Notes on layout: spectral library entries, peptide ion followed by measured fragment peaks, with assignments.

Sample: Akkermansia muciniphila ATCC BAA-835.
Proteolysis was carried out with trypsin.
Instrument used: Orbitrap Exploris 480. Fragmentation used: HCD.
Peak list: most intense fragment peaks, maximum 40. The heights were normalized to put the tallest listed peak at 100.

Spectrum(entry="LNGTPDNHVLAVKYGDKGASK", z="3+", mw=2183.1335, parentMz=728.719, peak_list=[(129.10, 19, "y(1)-H2O"), (183.11, 10), (200.14, 5, "a(2)"), (211.11, 8, "b(2)-NH3"), (228.13, 23, "b(2)"), (285.16, 12, "b(3)"), (341.18, 12), (362.20, 7, "y(4)"), (368.19, 9, "b(4)-H2O"), (386.20, 7, "b(4)"), (464.19, 6, "int(PDNH)"), (490.30, 15, "y(5)"), (563.26, 10, "int(PDNHV)"), (600.32, 17), (662.35, 12, "y(7)"), (676.34, 7, "int(PDNHVL)"), (685.34, 9), (707.34, 10), (711.39, 7), (717.04, 10), (722.72, 5, "precursor-H2O 3+"), (723.05, 11, "precursor-NH3 3+"), (747.38, 6), (793.94, 10, "y(15) 2+"), (825.41, 22, "y(8)"), (846.45, 6), (890.97, 9, "y(17)-H2O 2+"), (891.47, 14, "y(17)-NH3 2+"), (899.98, 100, "y(17) 2+"), (950.50, 8, "y(18) 2+"), (953.50, 14, "y(9)"), (970.01, 9, "y(19)-H2O 2+"), (970.51, 12, "y(19)-NH3 2+"), (979.01, 29, "y(19) 2+"), (1027.52, 6, "y(20)-NH3 2+"), (1036.04, 13, "y(20) 2+"), (1041.53, 6), (1052.58, 7, "y(10)"), (1123.61, 11, "y(11)"), (1236.70, 16, "y(12)")])
Confidence: 99%

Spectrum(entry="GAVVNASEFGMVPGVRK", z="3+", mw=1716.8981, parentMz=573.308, peak_list=[(101.07, 7, "a(2)"), (102.06, 5, "E immonium"), (104.05, 5, "M immonium"), (110.07, 6), (120.08, 13, "F immonium"), (129.07, 7, "b(2)"), (129.10, 29, "y(1)-H2O"), (157.13, 9), (158.09, 7, "int(NA-CO)"), (171.15, 13, "int(VV-CO)"), (183.11, 12), (186.09, 12, "int(NA)"), (199.14, 6, "int(VV)"), (214.12, 9, "int(VN)"), (228.13, 37, "b(3)"), (255.11, 4), (278.68, 15, "y(5) 2+"), (285.16, 4, "int(VNA)"), (299.21, 4), (384.15, 6), (402.16, 5, "int(NASE)"), (428.26, 12), (459.31, 6, "y(4)"), (495.78, 6, "y(9) 2+"), (539.33, 4, "y(5)-NH3"), (556.36, 100, "y(5)"), (603.82, 9, "y(11) 2+"), (639.34, 8, "y(12) 2+"), (655.43, 18, "y(6)"), (687.85, 4, "y(13)-NH3 2+"), (696.36, 15, "y(13) 2+"), (696.86, 16, "y(13) 2+ iso1"), (745.89, 15, "y(14) 2+"), (786.47, 10, "y(7)"), (843.49, 39, "y(8)"), (921.49, 4), (990.55, 27, "y(9)"), (1119.61, 10, "y(10)"), (1206.63, 11, "y(11)"), (1277.67, 4, "y(12)")])
Confidence: 99%